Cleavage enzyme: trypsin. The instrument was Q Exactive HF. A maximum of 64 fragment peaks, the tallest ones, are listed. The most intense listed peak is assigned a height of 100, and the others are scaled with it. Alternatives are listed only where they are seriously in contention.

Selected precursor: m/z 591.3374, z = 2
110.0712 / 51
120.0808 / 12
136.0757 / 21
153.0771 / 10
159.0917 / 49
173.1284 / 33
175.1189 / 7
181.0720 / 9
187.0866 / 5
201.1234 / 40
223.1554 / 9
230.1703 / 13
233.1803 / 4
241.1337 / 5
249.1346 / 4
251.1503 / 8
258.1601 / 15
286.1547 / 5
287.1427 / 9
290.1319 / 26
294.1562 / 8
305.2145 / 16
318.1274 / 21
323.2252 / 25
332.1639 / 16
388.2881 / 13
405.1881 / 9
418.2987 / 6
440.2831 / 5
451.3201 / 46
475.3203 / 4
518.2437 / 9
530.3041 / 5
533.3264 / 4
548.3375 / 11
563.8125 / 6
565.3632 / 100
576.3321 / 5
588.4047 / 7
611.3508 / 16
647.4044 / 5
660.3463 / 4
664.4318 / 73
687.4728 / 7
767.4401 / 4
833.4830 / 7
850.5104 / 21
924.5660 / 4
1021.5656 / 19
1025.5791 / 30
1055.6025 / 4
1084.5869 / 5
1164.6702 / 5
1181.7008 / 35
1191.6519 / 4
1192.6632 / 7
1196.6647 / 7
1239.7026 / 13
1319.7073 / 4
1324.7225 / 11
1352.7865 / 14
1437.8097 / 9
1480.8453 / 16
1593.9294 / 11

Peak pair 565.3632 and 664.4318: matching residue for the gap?
Taking the difference yields 99.0686, in agreement with valine (V), residue mass 99.0684.

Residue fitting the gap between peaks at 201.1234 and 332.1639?
The step is 131.0405; methionine (M) has residue mass 131.0405 and matches it.

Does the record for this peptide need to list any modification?
The answer is yes: a TMTpro tag on K7.

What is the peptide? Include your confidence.
SLMWVNK(tmtpro)
Assignment confidence: 0.98

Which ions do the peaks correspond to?
y2 = 565.3632, y3 = 664.4318, immonium W = 159.0917, y1 = 451.3201, b2 = 201.1234, a2 = 173.1284, internal MW-CO = 290.1319, y4 = 850.5104, internal MW = 318.1274, tag ion = 305.2145, b3 = 332.1639, internal WV-CO = 258.1601, y2-NH3 = 548.3375, b4 = 518.2437, y4-NH3 = 833.4830, y3-NH3 = 647.4044, internal WV = 286.1547

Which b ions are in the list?
b2, b3 and b4.

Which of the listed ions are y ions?
y1, y2, y3 and y4.